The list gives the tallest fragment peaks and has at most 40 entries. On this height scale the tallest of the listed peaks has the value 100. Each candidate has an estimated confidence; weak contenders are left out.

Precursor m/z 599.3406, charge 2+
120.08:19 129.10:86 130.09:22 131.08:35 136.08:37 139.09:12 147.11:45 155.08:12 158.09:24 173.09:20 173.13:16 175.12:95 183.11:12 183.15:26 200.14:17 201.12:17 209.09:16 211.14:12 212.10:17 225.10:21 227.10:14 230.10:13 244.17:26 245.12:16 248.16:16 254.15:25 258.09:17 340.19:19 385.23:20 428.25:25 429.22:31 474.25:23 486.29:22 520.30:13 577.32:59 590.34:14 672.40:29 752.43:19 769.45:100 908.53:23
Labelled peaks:
769.45  y(7)
175.12  y(1)
131.08  a(1)
429.22  b(3)
672.40  y(6)
158.09  y(1)-NH3
908.53  y(8)-NH3
385.23  y(7)^2
752.43  y(7)-NH3
245.12  a(2)
590.34  precursor-H2O^2
520.30  y(9)^2
Candidate sequences: {"[+57.0215]-TNRPPLSLSR": 0.40}
Neutral mass: 1196.667 Da

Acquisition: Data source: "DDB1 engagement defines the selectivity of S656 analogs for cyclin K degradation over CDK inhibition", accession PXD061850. The biological source of the sample is Homo sapiens. Conditions of this sample: strain: OCI-AML5; material: cells. Digest: trypsin. The peptide ions were fragmented by HCD; the mass spectrometer was Q Exactive HF.